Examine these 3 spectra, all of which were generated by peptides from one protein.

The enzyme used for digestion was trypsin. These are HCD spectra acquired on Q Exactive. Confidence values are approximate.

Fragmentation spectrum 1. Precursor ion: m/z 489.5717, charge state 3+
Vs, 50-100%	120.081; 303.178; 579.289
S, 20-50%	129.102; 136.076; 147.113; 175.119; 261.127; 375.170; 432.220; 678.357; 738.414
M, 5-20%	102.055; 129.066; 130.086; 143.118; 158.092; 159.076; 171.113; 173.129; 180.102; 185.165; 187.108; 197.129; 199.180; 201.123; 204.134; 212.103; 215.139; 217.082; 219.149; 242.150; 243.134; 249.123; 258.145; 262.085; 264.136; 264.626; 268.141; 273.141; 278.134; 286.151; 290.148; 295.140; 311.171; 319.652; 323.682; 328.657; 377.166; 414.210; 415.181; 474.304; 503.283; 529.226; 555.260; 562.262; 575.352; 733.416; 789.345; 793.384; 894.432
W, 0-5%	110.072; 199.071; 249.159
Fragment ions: {"175.119": "y1", "303.178": "y2", "432.220": "y3", "579.289": "y4", "290.148": "y4++", "678.357": "y5", "793.384": "y6", "894.432": "y7", "261.127": "b2", "375.170": "b3", "789.345": "b7", "158.092": "y1-NH3", "286.151": "y2-NH3", "414.210": "y3-H2O", "562.262": "y4-NH3", "197.129": "b2-CH4SO", "311.171": "b3-CH4SO", "555.260": "b5-H2O", "199.071": "int(TD-H2O)", "212.103": "int(NP)", "217.082": "int(TD)", "262.085": "int(M(ox)N)", "415.181": "int(PTTD)", "102.055": "imm E", "120.081": "imm F"}
Assignment: IM(ox)NPTTDVFEQR
Probability: 0.99

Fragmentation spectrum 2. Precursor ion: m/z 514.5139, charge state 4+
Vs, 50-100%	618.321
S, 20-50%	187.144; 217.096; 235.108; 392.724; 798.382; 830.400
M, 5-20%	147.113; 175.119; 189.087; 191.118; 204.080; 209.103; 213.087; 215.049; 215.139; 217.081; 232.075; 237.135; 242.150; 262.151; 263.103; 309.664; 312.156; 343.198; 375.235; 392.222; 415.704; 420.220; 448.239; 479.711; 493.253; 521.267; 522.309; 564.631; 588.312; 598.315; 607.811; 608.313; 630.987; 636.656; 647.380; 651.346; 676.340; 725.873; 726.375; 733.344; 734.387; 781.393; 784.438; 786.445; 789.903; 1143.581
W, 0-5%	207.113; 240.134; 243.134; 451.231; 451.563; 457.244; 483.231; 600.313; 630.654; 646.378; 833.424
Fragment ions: {"175.119": "y1", "262.151": "y2", "420.220": "y4", "521.267": "y5", "618.321": "y6", "309.664": "y6++", "733.344": "y7", "830.400": "y8", "415.704": "y8++", "1143.581": "y11", "607.811": "y12++", "676.340": "y13++", "451.231": "y13+++", "725.873": "y14++", "789.903": "y15++", "564.631": "y16+++", "598.315": "y17+++", "636.656": "y18+++", "263.103": "b2", "600.313": "y6-H2O", "781.393": "y15-NH3++", "235.108": "a2", "187.144": "int(TL-CO)", "189.087": "int(DT-CO)", "209.103": "int(HA)", "213.087": "int(PD)", "215.139": "int(TL)", "217.081": "int(DT)", "237.135": "int(VH)", "242.150": "int(LQ)", "343.198": "int(TLQ)", "451.563": "y13+++ isotope", "608.313": "y12++ isotope", "726.375": "y14++ isotope"}
Assignment: FDTLQVHAGQKPDPTTGSR
Probability: 0.99

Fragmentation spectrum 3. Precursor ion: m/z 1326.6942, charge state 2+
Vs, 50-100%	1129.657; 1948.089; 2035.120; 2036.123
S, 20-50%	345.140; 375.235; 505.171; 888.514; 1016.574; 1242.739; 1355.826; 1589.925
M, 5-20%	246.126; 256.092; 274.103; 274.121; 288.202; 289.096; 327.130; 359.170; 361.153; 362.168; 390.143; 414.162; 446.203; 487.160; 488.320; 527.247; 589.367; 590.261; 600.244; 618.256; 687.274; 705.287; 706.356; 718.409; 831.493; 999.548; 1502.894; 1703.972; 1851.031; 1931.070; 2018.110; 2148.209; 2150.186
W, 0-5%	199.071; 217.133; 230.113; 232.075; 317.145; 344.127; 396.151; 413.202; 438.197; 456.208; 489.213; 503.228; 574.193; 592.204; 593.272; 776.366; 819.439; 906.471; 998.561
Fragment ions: {"288.202": "y2", "375.235": "y3", "488.320": "y4", "589.367": "y5", "718.409": "y6", "831.493": "y7", "888.514": "y8", "1016.574": "y9", "1129.657": "y10", "1242.739": "y11", "1355.826": "y12", "1502.894": "y13", "1589.925": "y14", "1703.972": "y15", "1851.031": "y16", "1948.089": "y17", "2035.120": "y18", "2148.209": "y19", "274.103": "b3", "345.140": "b4", "505.171": "b5", "618.256": "b6", "705.287": "b7", "998.561": "y9-H2O", "999.548": "y9-NH3", "1931.070": "y17-NH3", "2018.110": "y18-NH3", "199.071": "b2-H2O", "256.092": "b3-H2O", "327.130": "b4-H2O", "487.160": "b5-H2O", "600.244": "b6-H2O", "687.274": "b7-H2O", "317.145": "a4", "590.261": "a6", "230.113": "int(TGA)", "232.075": "int(AC(cam))", "246.126": "int(C(cam)I-CO)", "274.121": "int(C(cam)I)", "289.096": "int(GAC(cam))", "359.170": "int(PFN)", "361.153": "int(C(cam)IS)", "390.143": "int(TGAC(cam))", "446.203": "int(SPFN)", "593.272": "int(PFNSF)", "706.356": "int(PFNSFL)", "2036.123": "y18 isotope"}
Assignment: DTGAC(cam)ISPFNSFLLLQGLETLSLR
Probability: 0.99

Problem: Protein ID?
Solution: O-acetylhomoserine/O-acetylserine sulfhydrylase (Cthe_1842, A3DGI4, Acetivibrio thermocellus).

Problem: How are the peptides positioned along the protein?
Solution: FDTLQVHAGQKPDPTTGSR (8-26), IMNPTTDVFEQR (60-71), DTGACISPFNSFLLLQGLETLSLR (271-294).

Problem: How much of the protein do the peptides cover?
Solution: Residues covered: 55; residues in the protein: 430; coverage: 13%.